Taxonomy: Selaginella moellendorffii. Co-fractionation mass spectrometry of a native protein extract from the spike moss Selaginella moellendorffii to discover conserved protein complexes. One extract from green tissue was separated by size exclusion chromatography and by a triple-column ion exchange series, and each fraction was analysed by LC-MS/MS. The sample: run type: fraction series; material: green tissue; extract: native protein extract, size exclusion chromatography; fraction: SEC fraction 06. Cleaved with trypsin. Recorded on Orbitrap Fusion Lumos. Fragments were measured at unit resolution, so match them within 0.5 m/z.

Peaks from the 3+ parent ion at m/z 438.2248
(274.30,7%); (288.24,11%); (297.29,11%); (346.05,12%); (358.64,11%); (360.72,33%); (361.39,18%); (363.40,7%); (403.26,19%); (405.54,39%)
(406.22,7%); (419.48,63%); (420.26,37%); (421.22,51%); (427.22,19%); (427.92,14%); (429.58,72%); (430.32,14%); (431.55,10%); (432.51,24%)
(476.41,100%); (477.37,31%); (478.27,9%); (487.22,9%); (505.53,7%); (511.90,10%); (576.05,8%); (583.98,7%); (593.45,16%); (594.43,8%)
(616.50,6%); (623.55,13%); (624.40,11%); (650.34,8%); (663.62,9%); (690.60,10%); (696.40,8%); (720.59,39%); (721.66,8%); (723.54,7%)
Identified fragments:
b2-18: 274.30
b4^2: 297.29
b5^2: 346.05
y6^2: 360.72
y3: 361.39
b6^2: 419.48
prec-18^3: 432.51
y4: 476.41
y4+i: 477.37
b9^2: 583.98
b4: 593.45
b4+i: 594.43
y5: 623.55
b5: 690.60
y6: 720.59
y6+i: 721.66
Sequence: YKWDPFDLTK - 99%
Molecular formula: C64H89N13O17; Error: +2.0 ppm; Backbone bonds with an ion: 5 of 9; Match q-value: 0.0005; Observed mass: 1311.653 Da